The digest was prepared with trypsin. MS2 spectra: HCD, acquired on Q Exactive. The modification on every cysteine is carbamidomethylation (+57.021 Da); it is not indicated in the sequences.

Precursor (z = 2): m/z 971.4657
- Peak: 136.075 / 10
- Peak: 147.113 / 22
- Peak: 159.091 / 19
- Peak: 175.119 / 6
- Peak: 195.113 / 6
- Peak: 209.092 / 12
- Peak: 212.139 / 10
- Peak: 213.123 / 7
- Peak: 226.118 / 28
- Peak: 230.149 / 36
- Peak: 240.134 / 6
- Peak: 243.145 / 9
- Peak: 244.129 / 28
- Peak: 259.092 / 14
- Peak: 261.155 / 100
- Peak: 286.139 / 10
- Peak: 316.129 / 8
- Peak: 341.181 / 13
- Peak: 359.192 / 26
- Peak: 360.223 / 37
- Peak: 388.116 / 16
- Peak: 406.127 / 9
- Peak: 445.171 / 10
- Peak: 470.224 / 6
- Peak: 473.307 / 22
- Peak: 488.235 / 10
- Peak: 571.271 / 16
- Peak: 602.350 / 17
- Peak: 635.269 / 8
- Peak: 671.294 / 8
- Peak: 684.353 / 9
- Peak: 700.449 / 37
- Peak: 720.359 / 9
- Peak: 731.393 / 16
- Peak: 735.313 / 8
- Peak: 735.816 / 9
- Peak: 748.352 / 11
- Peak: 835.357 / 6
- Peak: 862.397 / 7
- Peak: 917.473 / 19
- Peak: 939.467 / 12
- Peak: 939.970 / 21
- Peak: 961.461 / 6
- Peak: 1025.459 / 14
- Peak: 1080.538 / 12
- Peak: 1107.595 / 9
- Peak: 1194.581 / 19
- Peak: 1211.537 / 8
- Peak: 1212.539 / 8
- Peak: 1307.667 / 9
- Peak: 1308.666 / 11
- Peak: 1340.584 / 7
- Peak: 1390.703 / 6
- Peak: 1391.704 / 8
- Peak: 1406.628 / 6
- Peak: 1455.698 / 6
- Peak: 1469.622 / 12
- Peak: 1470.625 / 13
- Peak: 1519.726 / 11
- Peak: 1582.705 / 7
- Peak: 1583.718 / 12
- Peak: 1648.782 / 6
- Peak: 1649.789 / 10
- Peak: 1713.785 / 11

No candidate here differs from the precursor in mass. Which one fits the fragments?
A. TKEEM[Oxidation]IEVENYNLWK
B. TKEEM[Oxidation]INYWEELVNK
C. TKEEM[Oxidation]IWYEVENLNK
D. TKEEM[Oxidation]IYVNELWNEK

Choice B (TKEEM[Oxidation]INYWEELVNK). Matches among the b and y ions: 9 for A, 22 for B, 10 for C and 9 for D.

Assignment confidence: 99%
Assigned peaks: 136.08 -> immonium Y | 147.11 -> y(1) | 159.09 -> immonium W | 212.14 -> b(2)-H2O | 213.12 -> b(2)-NH3 | 230.15 -> b(2) | 243.15 -> y(2)-H2O | 244.13 -> y(2)-NH3 | 259.09 -> EE internal | 261.16 -> y(2) | 316.13 -> WE internal | 341.18 -> b(3)-H2O | 359.19 -> b(3) | 360.22 -> y(3) | 388.12 -> EEM[Oxidation]-H2O internal | 406.13 -> EEM[Oxidation] internal | 445.17 -> WEE internal | 470.22 -> b(4)-H2O | 473.31 -> y(4) | 488.24 -> b(4) | 571.27 -> b(5)-CH4SO | 602.35 -> y(5) | 635.27 -> b(5) | 684.35 -> b(6)-CH4SO | 720.36 -> a(6) | 731.39 -> y(6) | 735.31 -> b(11)++ | 735.82 -> b(11)++ M+1 | 748.35 -> b(6) | 862.40 -> b(7) | 917.47 -> y(7) | 939.47 -> p-CH4SO++ | 939.97 -> p-CH4SO++ M+1 | 961.46 -> b(8)-CH4SO | 1025.46 -> b(8) | 1080.54 -> y(8) | 1194.58 -> y(9) | 1211.54 -> b(9) | 1212.54 -> b(9) M+1 | 1307.67 -> y(10) | 1308.67 -> y(10) M+1 | 1340.58 -> b(10) | 1390.70 -> y(11)-CH4SO | 1391.70 -> y(11)-CH4SO M+1 | 1469.62 -> b(11) | 1470.63 -> b(11) M+1 | 1582.71 -> b(12) | 1583.72 -> b(12) M+1 | 1648.78 -> y(13)-CH4SO | 1649.79 -> y(13)-CH4SO M+1